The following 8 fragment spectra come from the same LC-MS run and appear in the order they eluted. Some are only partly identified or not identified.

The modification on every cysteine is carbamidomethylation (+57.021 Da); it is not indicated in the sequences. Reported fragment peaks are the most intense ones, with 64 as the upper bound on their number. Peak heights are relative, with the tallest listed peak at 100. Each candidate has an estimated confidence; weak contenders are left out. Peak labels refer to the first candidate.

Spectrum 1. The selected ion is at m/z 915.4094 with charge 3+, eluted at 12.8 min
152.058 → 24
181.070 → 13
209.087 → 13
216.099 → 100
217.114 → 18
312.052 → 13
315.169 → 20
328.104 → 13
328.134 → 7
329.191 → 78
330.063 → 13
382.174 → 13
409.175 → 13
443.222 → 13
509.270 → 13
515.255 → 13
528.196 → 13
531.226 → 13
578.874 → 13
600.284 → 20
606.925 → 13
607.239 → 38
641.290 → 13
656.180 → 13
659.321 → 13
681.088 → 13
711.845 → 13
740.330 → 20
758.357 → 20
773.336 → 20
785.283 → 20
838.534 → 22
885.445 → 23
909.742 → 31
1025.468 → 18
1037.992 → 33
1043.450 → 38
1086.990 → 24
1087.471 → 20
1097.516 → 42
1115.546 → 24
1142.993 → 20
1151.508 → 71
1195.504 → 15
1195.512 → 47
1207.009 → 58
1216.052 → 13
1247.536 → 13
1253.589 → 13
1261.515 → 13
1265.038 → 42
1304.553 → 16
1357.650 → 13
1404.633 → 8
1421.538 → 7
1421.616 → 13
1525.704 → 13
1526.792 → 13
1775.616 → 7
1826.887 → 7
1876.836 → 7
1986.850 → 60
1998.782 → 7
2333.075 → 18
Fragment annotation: b2 at 216.099, b3 at 315.169, y3 at 329.191, b4 at 443.222, b6-H2O at 641.290, y13²⁺ at 711.845, b7 at 758.357, y9-H3PO4 at 885.445, precursor-NH3³⁺ at 909.742, y20-H3PO4²⁺ at 1037.992, y19²⁺ at 1043.450, y20²⁺ at 1086.990, y11-H3PO4 at 1097.516, y21-NH3²⁺ at 1142.993, y21²⁺ at 1151.508, y11 at 1195.504, y22-NH3²⁺ at 1207.009, y23-H3PO4²⁺ at 1216.052, y23²⁺ at 1265.038, b12-H2O at 1304.553, y13-H2O at 1404.633, b13 at 1421.616, y18 at 1986.850
Rank 1: SQVQESVSNDTM[Oxidation]VKPDSSTT[Phospho]PTPGR (0.30); or SQVQESVSNDTM[Oxidation]VKPDSS[Phospho]TTPTPGR (0.20); or SQVQESVSNDTM[Oxidation]VKPDSSTTPT[Phospho]PGR (0.15); or SQVQESVSNDTM[Oxidation]VKPDSST[Phospho]TPTPGR (0.15)

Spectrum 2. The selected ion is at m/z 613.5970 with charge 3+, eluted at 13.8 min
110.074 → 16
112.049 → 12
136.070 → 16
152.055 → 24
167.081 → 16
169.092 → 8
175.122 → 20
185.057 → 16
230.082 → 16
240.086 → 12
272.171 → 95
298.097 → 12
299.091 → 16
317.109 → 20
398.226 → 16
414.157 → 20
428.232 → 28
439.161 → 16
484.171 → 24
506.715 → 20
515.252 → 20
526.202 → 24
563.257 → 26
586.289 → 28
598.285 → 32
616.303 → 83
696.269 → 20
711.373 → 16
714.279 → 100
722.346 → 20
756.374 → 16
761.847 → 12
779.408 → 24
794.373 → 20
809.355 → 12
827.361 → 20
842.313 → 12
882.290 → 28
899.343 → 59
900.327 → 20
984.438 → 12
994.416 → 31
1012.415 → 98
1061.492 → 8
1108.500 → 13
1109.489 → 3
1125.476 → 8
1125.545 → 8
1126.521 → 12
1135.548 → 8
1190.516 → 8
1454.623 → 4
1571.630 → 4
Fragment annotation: H immonium at 110.074, y1 at 175.122, y2 at 272.171, internal CH at 298.097, b3 at 317.109, y4-H3PO4 at 428.232, y3 at 439.161, b9²⁺ at 506.715, y5-H3PO4 at 515.252, y4 at 526.202, b10²⁺ at 563.257, y6-H3PO4 at 616.303, y6-H2O at 696.269, y6 at 714.279, y14-H3PO4²⁺ at 756.374, y13²⁺ at 761.847, y7-H2O at 809.355, y7 at 827.361, b7 at 842.313, b8-NH3 at 882.290, b8 at 899.343, b9-H2O at 994.416, b9 at 1012.415, y10-H2O at 1108.500, y10-NH3 at 1109.489, y10 at 1126.521
Rank 1: DNSVCHEGIITSSS[Phospho]PR (0.80); or DNSVCHEGIITSS[Phospho]SPR (0.15)

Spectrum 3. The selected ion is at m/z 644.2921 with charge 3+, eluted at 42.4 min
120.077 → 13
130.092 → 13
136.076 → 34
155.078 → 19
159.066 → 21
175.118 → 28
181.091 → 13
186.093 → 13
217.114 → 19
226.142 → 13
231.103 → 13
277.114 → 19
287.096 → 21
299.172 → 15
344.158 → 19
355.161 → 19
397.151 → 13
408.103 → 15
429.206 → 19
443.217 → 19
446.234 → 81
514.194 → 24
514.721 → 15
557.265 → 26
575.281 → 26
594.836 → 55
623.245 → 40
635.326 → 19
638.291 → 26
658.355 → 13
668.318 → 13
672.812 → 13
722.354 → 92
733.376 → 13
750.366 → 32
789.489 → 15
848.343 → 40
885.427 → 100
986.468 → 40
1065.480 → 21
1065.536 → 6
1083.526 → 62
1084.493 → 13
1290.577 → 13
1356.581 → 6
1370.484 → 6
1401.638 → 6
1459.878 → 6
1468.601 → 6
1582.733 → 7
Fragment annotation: Y immonium at 136.076, y1 at 175.118, b3-H3PO4 at 299.172, internal EPQ at 355.161, b3 at 397.151, y4-NH3 at 429.206, y7²⁺ at 443.217, y4 at 446.234, b9-H2O²⁺ at 514.721, y5-H2O at 557.265, y5 at 575.281, b5 at 623.245, precursor-H2O³⁺ at 638.291, y6 at 722.354, b7-H3PO4 at 750.366, b7 at 848.343, y7 at 885.427, y8 at 986.468, y9-H2O at 1065.480, y9 at 1083.526, b11 at 1356.581, b12-NH3 at 1468.601
Rank 1: SKT[Phospho]PEPQPTYFEPSSR (0.65); or S[Phospho]KTPEPQPTYFEPSSR (0.35)

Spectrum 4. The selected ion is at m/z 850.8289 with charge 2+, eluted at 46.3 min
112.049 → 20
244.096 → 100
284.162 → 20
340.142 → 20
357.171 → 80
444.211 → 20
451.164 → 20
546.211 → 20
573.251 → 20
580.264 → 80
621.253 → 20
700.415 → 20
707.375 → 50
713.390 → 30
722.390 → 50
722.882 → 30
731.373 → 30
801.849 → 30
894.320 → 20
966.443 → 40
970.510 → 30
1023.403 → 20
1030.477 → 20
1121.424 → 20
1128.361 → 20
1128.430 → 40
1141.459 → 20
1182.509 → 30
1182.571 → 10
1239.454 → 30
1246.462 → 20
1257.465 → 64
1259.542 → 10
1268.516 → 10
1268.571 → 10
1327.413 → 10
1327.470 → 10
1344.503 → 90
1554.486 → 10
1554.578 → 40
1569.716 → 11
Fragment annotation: b2 at 244.096, b3 at 357.171, b4 at 444.211, b5 at 573.251, precursor-H3PO4²⁺ at 801.849, b9-H2O at 1023.403, b10 at 1128.430, y10-H2O at 1239.454, y10 at 1257.465, y11-NH3 at 1327.470, y11 at 1344.503, b13 at 1554.578
Rank 1: DQLSESM[Oxidation]SFSS[Phospho]QMK (0.35); or DQLSESM[Oxidation]SFS[Phospho]SQMK (0.25); or DQLSESM[Oxidation]S[Phospho]FSSQMK (0.10); or DQLSESMSFSS[Phospho]QM[Oxidation]K (0.10)

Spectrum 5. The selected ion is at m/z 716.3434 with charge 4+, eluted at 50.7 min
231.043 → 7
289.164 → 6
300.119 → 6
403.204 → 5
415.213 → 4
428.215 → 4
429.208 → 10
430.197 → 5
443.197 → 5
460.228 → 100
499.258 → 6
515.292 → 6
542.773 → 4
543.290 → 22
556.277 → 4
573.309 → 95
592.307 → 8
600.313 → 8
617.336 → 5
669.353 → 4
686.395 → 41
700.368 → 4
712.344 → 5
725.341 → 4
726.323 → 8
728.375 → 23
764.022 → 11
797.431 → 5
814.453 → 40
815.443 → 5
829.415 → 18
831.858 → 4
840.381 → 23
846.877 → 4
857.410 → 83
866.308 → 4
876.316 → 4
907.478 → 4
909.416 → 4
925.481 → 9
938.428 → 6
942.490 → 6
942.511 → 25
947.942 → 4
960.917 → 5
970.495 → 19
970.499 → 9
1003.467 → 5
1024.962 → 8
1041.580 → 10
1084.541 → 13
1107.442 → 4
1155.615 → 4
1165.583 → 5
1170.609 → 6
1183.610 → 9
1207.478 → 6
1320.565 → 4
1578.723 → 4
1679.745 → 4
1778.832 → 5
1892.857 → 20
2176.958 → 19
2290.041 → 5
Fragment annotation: y7²⁺ at 415.213, y6 at 700.368, y7 at 829.415, b9-NH3 at 925.481, b9 at 942.511, y16²⁺ at 960.917, y9 at 1003.467, y17²⁺ at 1024.962, b10 at 1041.580
Rank 1: EDVVKGSVKVS[Phospho]DFEFLSSENVSPQR (0.75); or EDVVKGSVKVSDFEFLS[Phospho]SENVSPQR (0.10)

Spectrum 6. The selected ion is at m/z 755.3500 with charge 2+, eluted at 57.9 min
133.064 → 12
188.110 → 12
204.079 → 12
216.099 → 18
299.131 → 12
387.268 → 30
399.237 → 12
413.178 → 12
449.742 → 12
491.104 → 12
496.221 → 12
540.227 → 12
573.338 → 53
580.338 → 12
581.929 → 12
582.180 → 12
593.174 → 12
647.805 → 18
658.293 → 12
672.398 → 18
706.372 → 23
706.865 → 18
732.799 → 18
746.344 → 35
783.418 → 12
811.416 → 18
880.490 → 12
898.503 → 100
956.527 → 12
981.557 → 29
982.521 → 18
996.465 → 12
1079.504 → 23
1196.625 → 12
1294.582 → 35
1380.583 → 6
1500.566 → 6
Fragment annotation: b2 at 216.099, y3 at 387.268, b4-H2O at 413.178, y5 at 573.338, y11²⁺ at 647.805, y6 at 672.398, precursor-H3PO4²⁺ at 706.372, precursor-H2O²⁺ at 746.344, y8-H2O at 880.490, y8 at 898.503, y9 at 1079.504, y11-H3PO4 at 1196.625, y11 at 1294.582
Rank 1: NTSQT[Phospho]PEVGELVR (0.98)

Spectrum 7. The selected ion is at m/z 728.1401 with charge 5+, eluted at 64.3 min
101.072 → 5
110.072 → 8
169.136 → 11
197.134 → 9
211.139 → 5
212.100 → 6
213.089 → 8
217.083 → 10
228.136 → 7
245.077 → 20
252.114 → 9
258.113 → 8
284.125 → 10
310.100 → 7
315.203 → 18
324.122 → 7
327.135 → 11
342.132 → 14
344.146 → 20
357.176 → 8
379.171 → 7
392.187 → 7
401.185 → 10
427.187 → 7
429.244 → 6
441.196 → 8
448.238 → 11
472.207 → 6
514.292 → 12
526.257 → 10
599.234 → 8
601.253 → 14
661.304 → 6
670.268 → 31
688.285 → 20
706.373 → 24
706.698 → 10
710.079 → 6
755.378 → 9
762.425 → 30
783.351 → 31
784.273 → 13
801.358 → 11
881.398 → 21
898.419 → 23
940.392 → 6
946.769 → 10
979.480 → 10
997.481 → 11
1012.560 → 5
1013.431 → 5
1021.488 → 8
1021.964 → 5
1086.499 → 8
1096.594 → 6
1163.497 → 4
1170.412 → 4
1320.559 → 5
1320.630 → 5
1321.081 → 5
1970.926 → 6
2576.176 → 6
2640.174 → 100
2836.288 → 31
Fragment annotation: Q immonium at 101.072, H immonium at 110.072, internal PD at 213.089, a2 at 217.083, internal VQ at 228.136, b2 at 245.077, y3 at 315.203, internal PDE-H2O at 324.122, internal PDE at 342.132, b3 at 344.146, internal EVQ at 357.176, y4 at 429.244, internal VPDE at 441.196, b4 at 472.207, internal PDEQE at 599.234, b5 at 601.253, b6-H2O at 670.268, b6 at 688.285, y7 at 762.425, b7-H2O at 783.351, b7 at 801.358, b8-NH3 at 881.398, b8 at 898.419, b9-H2O at 979.480, b9 at 997.481, y9 at 1012.560, y18²⁺ at 1021.488, y23²⁺ at 1320.559, y17 at 1970.926, y23-CH4SO at 2576.176, y23 at 2640.174, y25 at 2836.288
Rank 1: DEVQESIPVPDEQEASEDHDEVM[Oxidation]LHPVHNPAK (0.90)

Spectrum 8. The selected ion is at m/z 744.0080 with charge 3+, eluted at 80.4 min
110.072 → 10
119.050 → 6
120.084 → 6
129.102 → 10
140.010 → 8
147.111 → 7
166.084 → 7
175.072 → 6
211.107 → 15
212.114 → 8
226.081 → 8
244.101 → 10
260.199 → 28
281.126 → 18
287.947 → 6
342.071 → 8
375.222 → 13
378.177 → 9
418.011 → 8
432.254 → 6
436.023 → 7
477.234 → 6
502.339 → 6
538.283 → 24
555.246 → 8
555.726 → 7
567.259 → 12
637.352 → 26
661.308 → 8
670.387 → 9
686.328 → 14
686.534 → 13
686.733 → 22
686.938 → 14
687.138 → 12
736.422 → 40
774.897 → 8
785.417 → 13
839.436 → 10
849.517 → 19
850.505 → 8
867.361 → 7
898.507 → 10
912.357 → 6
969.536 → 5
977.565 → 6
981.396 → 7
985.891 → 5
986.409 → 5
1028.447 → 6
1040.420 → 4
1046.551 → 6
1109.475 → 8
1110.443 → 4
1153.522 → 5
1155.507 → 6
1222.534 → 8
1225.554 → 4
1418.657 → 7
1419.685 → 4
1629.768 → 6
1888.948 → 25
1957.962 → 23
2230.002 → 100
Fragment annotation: y1-H2O at 129.102, y1 at 147.111, b2 at 175.072, y2 at 260.199, b3 at 342.071, y3 at 375.222, internal VVYD at 477.234, y4 at 538.283, y5 at 637.352, y6 at 736.422, y13²⁺ at 774.897, y14²⁺ at 839.436, y7 at 849.517, y8 at 977.565, b17²⁺ at 985.891, y16 at 1888.948, y17-H3PO4 at 1957.962, precursor at 2230.002
Rank 1: SSS[Phospho]PNEDRGENQLVVYDLK (0.95)

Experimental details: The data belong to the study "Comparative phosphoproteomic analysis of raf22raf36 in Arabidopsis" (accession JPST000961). The sample was obtained from Arabidopsis thaliana. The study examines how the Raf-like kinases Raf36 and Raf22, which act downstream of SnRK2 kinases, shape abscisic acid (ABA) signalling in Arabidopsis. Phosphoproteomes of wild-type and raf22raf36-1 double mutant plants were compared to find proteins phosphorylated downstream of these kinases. Digest: trypsin. Spectrometer: TripleTOF 5600.